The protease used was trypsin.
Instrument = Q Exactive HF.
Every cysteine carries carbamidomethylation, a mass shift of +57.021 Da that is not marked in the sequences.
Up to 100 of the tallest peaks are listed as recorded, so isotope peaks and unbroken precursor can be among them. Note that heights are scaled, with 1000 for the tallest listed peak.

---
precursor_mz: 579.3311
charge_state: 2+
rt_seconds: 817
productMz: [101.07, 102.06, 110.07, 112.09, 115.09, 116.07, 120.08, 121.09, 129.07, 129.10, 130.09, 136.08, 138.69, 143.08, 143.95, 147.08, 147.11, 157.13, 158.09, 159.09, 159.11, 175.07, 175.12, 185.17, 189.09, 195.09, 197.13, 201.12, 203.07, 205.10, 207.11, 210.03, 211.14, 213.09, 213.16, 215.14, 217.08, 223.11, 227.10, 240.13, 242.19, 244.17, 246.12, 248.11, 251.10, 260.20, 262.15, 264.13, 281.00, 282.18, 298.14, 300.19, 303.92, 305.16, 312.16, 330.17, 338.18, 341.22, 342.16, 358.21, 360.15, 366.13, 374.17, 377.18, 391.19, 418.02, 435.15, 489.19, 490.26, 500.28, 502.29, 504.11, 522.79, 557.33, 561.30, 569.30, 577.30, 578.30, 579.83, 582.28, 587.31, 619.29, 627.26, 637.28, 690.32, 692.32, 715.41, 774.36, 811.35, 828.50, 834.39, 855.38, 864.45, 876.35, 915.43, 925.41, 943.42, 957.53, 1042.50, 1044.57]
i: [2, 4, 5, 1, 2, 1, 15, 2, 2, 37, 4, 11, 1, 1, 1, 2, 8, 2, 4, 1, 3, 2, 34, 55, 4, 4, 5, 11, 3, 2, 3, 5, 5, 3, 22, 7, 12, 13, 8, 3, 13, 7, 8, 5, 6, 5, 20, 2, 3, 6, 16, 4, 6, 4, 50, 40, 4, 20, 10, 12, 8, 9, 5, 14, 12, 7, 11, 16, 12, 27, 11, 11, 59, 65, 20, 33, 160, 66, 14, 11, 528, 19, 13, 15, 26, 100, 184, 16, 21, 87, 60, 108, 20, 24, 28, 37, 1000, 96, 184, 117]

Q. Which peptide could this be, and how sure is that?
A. ISELKPLSDR - 0.99

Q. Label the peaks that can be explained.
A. 102.06 imm(E), 112.09 imm(R-17), 158.09 y1-17, 175.12 y1, 201.12 b2, 312.16 b3-18, 330.17 b3, 358.21 y6(2+), 360.15 y3-17, 377.18 y3, 490.26 y4, 522.79 y9(2+), 587.31 y5, 715.41 y6, 828.50 y7, 957.53 y8, 1044.57 y9